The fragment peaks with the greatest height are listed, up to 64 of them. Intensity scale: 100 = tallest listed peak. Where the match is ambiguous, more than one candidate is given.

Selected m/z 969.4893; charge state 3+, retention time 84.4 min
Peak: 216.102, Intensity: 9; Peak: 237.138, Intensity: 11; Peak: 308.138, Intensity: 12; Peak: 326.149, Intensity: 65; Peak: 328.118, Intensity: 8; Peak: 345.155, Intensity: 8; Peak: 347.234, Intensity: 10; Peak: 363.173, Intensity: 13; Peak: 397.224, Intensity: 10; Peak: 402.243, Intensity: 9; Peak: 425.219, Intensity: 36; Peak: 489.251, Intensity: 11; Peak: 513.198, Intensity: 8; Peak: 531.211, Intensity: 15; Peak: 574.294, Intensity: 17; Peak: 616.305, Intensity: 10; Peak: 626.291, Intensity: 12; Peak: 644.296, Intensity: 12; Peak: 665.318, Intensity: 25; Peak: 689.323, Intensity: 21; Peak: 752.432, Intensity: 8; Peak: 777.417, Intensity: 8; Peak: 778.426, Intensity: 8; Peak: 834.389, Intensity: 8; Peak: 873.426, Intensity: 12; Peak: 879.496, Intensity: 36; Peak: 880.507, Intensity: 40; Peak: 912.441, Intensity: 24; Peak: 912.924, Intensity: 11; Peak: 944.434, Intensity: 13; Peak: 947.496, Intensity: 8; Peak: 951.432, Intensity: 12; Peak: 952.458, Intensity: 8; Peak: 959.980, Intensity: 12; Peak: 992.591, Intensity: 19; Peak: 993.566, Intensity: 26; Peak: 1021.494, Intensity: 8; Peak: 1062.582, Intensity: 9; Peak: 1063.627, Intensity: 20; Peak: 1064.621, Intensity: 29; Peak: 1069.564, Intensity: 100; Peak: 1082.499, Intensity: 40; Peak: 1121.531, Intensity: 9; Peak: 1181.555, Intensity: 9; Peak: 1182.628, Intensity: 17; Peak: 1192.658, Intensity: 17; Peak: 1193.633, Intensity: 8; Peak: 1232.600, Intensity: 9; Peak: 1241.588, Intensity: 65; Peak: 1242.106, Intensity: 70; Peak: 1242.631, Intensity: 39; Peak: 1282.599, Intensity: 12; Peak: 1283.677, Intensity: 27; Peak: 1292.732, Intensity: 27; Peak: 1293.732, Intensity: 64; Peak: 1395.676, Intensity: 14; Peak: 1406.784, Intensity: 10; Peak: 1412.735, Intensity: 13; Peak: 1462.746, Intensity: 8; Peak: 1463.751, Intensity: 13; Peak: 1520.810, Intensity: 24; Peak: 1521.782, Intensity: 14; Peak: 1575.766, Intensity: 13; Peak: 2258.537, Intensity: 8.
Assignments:
777.417  y7
1241.588  y22^2
326.149  b3 +STH
425.219  b4 +V
1232.600  y22-H2O^2
308.138  b3-H2O
778.426  y7 iso1
Candidate sequences:
* STHVPVGEDQVQHMELVQDLAQGFNK 60%

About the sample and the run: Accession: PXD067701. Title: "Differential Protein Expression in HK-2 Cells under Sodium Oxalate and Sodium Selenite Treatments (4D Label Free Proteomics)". This sample is of Homo sapiens origin. Sample details: strain: HK-2; material: cells; treatment: sodium oxalate. Digestion was done with trypsin. Instrument: Q Exactive, HCD.